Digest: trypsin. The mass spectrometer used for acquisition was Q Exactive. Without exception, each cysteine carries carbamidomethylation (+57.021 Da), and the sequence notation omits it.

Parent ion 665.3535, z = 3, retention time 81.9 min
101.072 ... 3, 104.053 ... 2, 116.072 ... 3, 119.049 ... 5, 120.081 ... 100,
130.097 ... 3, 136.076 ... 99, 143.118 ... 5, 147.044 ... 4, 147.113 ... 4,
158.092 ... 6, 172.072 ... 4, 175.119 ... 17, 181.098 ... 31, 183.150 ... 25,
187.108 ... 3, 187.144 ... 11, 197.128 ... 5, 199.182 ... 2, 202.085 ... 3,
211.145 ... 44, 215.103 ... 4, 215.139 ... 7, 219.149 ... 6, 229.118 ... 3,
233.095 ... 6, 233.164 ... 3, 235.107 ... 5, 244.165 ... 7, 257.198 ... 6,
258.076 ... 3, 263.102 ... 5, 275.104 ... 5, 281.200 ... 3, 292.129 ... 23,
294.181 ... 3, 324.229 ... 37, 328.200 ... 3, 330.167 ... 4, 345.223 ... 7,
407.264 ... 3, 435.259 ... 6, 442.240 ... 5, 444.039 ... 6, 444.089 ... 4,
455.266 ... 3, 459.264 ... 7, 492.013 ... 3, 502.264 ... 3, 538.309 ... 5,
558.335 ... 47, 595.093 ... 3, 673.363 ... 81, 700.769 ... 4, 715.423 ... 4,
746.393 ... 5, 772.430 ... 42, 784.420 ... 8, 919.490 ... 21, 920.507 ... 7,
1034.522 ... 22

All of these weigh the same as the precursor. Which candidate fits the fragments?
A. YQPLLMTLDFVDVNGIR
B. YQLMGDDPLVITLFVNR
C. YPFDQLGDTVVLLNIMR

Selected: A, YQPLLMTLDFVDVNGIR. How many b and y ions match? 11 for A, 2 for B and 1 for C.

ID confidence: 0.99
Annotated peaks: 120.081 imm. F, 136.076 imm. Y, 673.363 y(6)+, 558.335 y(5)+, 211.145 internal PL, 772.430 y(7)+, 324.229 internal PLL, 183.150 internal PL-CO, 292.129 b(2)+, 1034.522 y(9)+, 919.490 y(8)+, 175.119 y(1)+, 187.144 internal TL-CO, 459.264 y(4)+, 345.223 y(3)+, 215.139 internal TL, 233.095 internal MT, 158.092 y(1)-NH3+, 263.102 internal DF, 197.128 internal TL-H2O, 235.107 internal DF-CO, 442.240 y(4)-NH3+, 746.393 b(6)+, 275.104 b(2)-NH3+, 215.103 internal VD, 330.167 internal TLD, 172.072 internal NG, 455.266 internal PLLM, 502.264 b(4)+, 187.108 internal VD-CO, 101.072 imm. Q, 328.200 y(3)-NH3+, 229.118 internal LD, 104.053 imm. M